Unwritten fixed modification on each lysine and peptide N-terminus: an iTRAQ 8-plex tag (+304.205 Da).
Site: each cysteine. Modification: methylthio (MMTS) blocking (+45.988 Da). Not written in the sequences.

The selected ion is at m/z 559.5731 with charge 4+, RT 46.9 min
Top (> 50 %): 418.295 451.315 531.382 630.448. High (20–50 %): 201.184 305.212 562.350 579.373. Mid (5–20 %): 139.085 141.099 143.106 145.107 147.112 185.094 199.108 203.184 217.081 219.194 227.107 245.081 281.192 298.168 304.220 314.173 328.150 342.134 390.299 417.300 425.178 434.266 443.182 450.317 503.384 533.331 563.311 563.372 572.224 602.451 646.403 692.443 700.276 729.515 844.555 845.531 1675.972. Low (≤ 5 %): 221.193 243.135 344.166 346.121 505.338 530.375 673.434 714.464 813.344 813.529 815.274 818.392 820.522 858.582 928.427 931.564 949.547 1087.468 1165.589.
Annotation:
internal-TD: 217.081
cleaved tag: 305.212
internal-PET: 328.150
internal-ETD: 346.121
a1: 390.299
b1: 418.295
y1: 451.315
a2: 503.384
b2: 531.382
y2-NH3: 562.350
y2: 579.373
a3: 602.451
b3: 630.448
internal-PETDEQ: 700.276
b4: 729.515
y4: 820.522
b5: 844.555
y5-H2O: 931.564
y5: 949.547
Leading candidate: LLVVDPETDEQLQK
Conf.: 99%
Formula: C85[13C]14H167N23[15N]2O32 | Calculated mass: 2234.2619 Da | Precursor error: +0.6 ppm | Cleavages seen: 9 of 13 | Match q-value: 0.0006

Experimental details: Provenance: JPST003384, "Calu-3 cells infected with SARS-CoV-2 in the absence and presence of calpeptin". The origin of the sample is Homo sapiens. The sample: strain: Calu-3; material: cells. Protein digestion was performed with trypsin. The mass spectrometer was TripleTOF 5600.